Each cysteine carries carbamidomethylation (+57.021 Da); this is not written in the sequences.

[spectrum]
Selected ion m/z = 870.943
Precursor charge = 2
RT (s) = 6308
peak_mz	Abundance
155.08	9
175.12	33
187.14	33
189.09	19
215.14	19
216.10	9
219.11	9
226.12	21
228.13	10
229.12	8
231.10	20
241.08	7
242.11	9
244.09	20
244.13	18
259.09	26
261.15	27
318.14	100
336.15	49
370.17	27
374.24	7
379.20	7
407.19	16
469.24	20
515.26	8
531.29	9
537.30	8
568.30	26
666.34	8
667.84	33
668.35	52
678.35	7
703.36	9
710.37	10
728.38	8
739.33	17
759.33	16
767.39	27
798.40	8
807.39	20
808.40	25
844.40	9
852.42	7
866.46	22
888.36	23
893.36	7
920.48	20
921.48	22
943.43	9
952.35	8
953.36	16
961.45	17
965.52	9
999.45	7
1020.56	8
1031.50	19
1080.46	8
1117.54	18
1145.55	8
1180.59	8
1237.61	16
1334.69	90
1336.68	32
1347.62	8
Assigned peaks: 261.15: y2 +NK | 374.24: y3 +L | 537.30: y4 +Y | 666.34: y5 +E | 767.39: y6 +T | 866.46: y7 +V | 965.52: y8 +V | 1334.69: y12 | 667.84: y12++ | 703.36: y13++ +A | 189.09: b2 +TS | 336.15: b3 +F | 407.19: b4 +A | 244.13: y2-NH3 | 318.14: b3-H2O | 759.33: b8-NH3 | 379.20: a4 | 226.12: int. APG | 242.11: int. PGS | 370.17: int. PGSQ | 469.24: int. PGSQV | 568.30: int. PGSQVV | 668.35: y12++ isotope
Peptide call: TSFAPGSQVVTEYLNK, probability 0.99
Explained intensity: 52%
Bond coverage: 10 of 15
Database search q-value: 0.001

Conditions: Proteolysis was carried out with trypsin. MS/MS on Q Exactive, fragmentation by HCD.